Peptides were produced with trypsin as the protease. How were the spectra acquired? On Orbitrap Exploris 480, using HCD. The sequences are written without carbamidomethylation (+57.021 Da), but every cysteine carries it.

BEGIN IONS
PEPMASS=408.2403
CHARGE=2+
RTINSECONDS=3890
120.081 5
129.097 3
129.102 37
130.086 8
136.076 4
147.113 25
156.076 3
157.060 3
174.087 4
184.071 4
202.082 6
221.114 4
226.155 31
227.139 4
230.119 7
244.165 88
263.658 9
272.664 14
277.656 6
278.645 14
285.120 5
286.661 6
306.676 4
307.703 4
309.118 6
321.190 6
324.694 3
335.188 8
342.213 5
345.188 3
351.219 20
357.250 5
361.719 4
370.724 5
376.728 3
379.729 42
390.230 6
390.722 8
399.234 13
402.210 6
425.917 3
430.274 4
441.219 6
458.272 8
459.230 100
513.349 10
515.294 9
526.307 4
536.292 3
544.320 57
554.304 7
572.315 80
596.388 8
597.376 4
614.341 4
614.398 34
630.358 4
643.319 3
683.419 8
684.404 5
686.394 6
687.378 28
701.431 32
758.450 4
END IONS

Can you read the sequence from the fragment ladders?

Precursor: m/z 408.2403; charge: 2+; neutral mass: 814.466 Da.

y ladder, read from the C-terminal end, beginning with water plus a proton (19.018):
y1 147.113: +128.095 = K
y2 244.165: +97.052 = P
y3 357.250: +113.085 = L/I
y4 513.349: +156.099 = R
y5 614.398: +101.049 = T
y6 701.431: +87.033 = S
y7 758.450: +57.019 = G
Difference between MH+ and the last y ion: 57.02 = G

The b series is read from the N-terminus and starts from a proton (1.007):
b 202.082: +201.075 = a mass that would fit N + S
b 459.230: +257.148 = a mass that would fit E + K, or R + T
b 572.315: +113.085 = L/I
Delta (MH+ - H2O - last b): 225.15 = a mass that would fit K + P

Result: GGSTRIPK, 814.466 Da (calculated). The mass differences alone cannot distinguish L from I.

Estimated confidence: 99%
Explained peaks:
129.102 → y1-H2O
130.086 → y1-NH3
147.113 → y1
174.087 → a3
184.071 → b3-H2O
202.082 → b3
221.114 → b5-H2O^2
226.155 → y2-H2O
227.139 → y2-NH3
230.119 → b5^2
244.165 → y2
277.656 → b6-H2O^2
285.120 → b4-H2O
286.661 → b6^2
307.703 → y5^2
335.188 → b7^2
342.213 → y6-H2O^2
345.188 → internal STR
351.219 → y6^2
357.250 → y3
370.724 → y7-H2O^2
379.729 → y7^2
399.234 → parent-H2O^2
402.210 → internal GSTR
441.219 → b5-H2O
458.272 → internal STRI
459.230 → b5
513.349 → y4
544.320 → a6
554.304 → b6-H2O
572.315 → b6
596.388 → y5-H2O
597.376 → y5-NH3
614.398 → y5
683.419 → y6-H2O
684.404 → y6-NH3
701.431 → y6
758.450 → y7